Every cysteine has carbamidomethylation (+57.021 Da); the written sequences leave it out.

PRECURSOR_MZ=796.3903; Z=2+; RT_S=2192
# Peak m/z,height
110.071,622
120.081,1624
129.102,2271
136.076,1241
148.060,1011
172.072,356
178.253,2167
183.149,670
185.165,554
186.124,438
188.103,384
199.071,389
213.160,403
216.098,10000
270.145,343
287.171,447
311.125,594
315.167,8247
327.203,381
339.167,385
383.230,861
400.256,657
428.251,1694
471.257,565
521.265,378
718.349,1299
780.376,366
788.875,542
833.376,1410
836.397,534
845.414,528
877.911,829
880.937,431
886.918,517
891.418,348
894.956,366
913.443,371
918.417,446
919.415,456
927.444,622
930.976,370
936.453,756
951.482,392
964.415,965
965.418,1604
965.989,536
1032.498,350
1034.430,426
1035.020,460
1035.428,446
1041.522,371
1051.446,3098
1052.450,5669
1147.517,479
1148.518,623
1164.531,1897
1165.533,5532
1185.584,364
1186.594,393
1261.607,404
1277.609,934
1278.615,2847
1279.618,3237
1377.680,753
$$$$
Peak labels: y6 at 718.349, y7 at 833.376, y8 at 964.415, y9 at 1051.446, y10 at 1164.531, y11 at 1277.609, b2 at 216.098, b3 at 315.167, b4 at 428.251, y9-NH3 at 1034.430, b2-NH3 at 199.071, a2 at 188.103, a3 at 287.171, a4 at 400.256, int VI-CO at 185.165, int VI at 213.160, int NVI at 327.203, y9-NH3 isotope at 1035.428
Proposed peptide: TNVILSMDNSRNLD
Confidence: very likely
Monoisotopic mass: 1590.7672 Da | Matched intensity: 43% | Observed mass: 1590.766 Da | Order taken from the database: T1-N2, N9-D14

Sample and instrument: The sample under study is from Homo sapiens. Experimental condition: material: cell lysate affinity pull-down; extract: anti-HA pull-down. Enzymatic digestion was performed using Glu-C. Instrument and fragmentation method: Orbitrap Fusion Lumos, HCD.